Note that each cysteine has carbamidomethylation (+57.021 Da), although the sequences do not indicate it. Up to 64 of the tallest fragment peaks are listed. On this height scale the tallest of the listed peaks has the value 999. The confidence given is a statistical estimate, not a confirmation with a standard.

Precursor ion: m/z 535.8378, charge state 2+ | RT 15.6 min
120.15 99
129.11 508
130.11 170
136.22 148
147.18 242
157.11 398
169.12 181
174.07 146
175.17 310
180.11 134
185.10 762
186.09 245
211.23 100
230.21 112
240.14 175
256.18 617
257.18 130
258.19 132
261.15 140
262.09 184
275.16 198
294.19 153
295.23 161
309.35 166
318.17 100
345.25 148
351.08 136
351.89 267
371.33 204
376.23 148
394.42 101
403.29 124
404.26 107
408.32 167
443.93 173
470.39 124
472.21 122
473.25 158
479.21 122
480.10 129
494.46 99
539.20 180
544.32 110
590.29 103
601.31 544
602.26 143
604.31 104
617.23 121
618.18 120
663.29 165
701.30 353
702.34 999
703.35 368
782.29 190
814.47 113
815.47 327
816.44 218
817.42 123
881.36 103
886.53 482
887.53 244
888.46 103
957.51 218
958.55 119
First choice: IAALTGAGIKR - confident, 99%
Matched intensity: 50%
Bonds covered: 8 of 10
Protein match: Dihydropteroate synthase (sul2, F2WK63)
Protein's organism: Escherichia coli
Peak annotations: 157.11 a2+ | 175.17 y1+ | 185.10 b2+ | 256.18 b3+ | 351.89 y7++ | 408.32 y8++ | 443.93 y9++ | 470.39 b5+ or y10-H2O++ | 473.25 y4+ | 544.32 y5+ | 601.31 y6+ | 602.26 y6+ isotope | 702.34 y7+ | 703.35 y7+ isotope | 815.47 y8+ | 816.44 y8+ isotope | 886.53 y9+ | 887.53 y9+ isotope | 957.51 y10+ | 958.55 y10+ isotope

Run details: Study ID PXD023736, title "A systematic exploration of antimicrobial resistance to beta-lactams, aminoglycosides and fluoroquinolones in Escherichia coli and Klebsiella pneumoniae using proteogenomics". Organism(s): Escherichia coli. Recorded for this sample: material: cell pellet; medium: Mueller-Hinton II broth; time: overnight culture. The protease here was trypsin. Spectra from Orbitrap Fusion Lumos, fragmentation method HCD. Fragments were measured at unit resolution, so match them within 0.5 m/z.